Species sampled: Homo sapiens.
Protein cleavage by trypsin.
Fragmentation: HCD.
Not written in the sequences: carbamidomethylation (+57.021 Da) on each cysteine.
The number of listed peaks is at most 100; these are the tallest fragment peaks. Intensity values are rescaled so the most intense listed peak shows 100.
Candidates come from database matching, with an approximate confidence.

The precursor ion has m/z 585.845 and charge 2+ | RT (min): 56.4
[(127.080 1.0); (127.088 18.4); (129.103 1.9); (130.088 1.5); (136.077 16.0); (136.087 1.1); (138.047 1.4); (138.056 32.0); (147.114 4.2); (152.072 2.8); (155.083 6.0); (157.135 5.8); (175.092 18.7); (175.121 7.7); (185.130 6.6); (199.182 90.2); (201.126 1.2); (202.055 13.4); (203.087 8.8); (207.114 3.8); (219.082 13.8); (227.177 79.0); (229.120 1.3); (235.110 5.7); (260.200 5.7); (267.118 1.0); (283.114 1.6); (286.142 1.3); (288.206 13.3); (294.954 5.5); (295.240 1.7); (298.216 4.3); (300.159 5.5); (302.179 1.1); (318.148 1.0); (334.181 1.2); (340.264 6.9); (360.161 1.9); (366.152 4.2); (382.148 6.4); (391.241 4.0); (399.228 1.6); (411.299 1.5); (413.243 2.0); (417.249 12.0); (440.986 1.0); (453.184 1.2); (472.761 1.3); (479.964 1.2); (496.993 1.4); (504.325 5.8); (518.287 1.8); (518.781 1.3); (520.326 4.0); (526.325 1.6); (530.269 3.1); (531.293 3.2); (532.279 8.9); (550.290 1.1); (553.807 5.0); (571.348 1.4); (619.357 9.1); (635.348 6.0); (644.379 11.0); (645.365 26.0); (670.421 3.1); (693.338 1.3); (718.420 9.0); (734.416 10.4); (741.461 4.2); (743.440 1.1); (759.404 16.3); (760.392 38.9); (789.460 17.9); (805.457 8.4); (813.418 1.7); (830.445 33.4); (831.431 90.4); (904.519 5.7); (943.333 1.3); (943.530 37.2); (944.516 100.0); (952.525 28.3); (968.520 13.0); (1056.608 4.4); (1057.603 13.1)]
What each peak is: 175.121 y1+; 288.206 y2+; 417.249 y3+; 532.279 y4+; 645.365 y5+; 760.392 y6+; 831.431 y7+; 944.516 y8+; 472.761 y8++; 1057.603 y9+; 227.177 b2+; 340.264 b3+; 411.299 b4+; 526.325 b5+; 813.418 y7-H2O+; 199.182 a2+; 157.135 int IA-CO; 185.130 int IA; 201.126 int DL-CO; 229.120 int DL; 298.216 int LIA; 300.159 int IAD; 413.243 int LIAD
First choice: ILIADLN[+0.9840]ELR, firm, 99%
Mods: deamidation on N7
Chemical formula: C52H91N13O17
Calculated monoisotopic mass: 1169.6656 Da
Cleavages seen: 9 of 9
Neutral mass: 1169.675 Da
Residues whose order the peaks leave open: none